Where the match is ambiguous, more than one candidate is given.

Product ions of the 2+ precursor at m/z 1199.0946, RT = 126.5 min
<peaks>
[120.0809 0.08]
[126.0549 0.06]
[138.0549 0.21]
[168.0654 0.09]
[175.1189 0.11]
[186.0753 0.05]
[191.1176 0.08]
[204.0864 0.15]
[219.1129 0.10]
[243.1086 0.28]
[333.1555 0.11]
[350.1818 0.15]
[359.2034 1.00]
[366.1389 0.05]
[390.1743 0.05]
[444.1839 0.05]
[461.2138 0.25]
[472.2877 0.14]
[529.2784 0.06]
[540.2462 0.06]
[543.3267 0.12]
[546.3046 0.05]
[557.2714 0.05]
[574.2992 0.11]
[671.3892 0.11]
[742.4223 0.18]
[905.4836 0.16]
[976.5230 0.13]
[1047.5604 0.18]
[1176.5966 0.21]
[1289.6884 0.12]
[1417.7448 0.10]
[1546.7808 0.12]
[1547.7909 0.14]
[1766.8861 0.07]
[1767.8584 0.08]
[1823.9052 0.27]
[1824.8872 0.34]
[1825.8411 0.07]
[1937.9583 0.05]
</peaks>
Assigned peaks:
175.1189: y1 +R
359.2034: y3 +PS
472.2877: y4 +I
543.3267: y5 +A
671.3892: y6 +Q
742.4223: y7 +A
905.4836: y8 +Y
976.5230: y9 +A
1047.5604: y10 +A
1176.5966: y11 +E
1289.6884: y12 +L
1417.7448: y13 +Q
1546.7808: y14 +E
1766.8861: y16 +GY
1823.9052: y17 +G
219.1129: b2 +AF
333.1555: b3 +N
461.2138: b4 +Q
574.2992: b5 +I
444.1839: b4-NH3
557.2714: b5-NH3
191.1176: a2
546.3046: a5
243.1086: NQ internal
390.1743: FNQ internal
120.0809: imm(F)
1547.7909: y14 isotope
Leading candidate: AFNQIGGYEQLEAAYAQAIPSR
P(correct): 0.99
Modifications: none | Theoretical neutral mass: 2396.1761 Da | Precursor mass error: -0.6 ppm | Intensity explained: 75% | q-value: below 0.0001 | Protein's organism: Mus musculus | Precursor neutral mass: 2396.175 Da

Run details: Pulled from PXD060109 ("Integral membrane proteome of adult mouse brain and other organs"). Sample source (organism): Mus musculus. Experimental condition: genotype: wild type; material: kidney; extract: integral membrane fraction (carbonate-extracted); time: adult. Protease used: trypsin.